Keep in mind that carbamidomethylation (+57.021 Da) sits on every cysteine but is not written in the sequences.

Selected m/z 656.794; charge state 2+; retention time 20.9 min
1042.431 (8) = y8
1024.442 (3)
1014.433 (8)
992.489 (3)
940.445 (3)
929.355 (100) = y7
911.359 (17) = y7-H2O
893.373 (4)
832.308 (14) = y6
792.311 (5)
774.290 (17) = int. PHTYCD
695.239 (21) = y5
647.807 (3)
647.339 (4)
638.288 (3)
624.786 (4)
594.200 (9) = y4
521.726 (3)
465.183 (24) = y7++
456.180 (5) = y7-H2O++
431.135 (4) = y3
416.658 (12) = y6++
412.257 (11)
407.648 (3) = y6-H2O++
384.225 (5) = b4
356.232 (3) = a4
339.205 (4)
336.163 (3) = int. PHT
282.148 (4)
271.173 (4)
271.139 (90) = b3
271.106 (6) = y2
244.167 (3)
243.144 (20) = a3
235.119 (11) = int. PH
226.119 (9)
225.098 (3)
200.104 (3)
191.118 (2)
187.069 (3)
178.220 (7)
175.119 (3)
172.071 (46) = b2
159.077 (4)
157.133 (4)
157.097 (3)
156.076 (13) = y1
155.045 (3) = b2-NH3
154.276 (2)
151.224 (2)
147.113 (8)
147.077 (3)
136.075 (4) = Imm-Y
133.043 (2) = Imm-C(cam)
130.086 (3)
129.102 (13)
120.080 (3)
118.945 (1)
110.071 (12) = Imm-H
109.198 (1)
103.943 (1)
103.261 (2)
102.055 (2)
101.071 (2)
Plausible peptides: {"GNVIPHTYCDH": "99%"}
Monoisotopic mass: 1311.5666 Da | Cleavages seen: 9 of 10 | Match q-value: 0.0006 | Neutral mass: 1311.573 Da | Cleavage: one end was not made by the enzyme | Stretches of unproven order: G1-N2

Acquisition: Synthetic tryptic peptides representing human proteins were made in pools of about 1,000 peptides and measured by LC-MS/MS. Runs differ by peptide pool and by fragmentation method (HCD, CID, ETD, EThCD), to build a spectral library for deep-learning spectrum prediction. Recorded for this sample: run type: standard; material: synthetic tryptic peptide pool. Recorded with HCD fragmentation (instrument: Orbitrap Fusion ETD). The sample consists of synthetic peptides.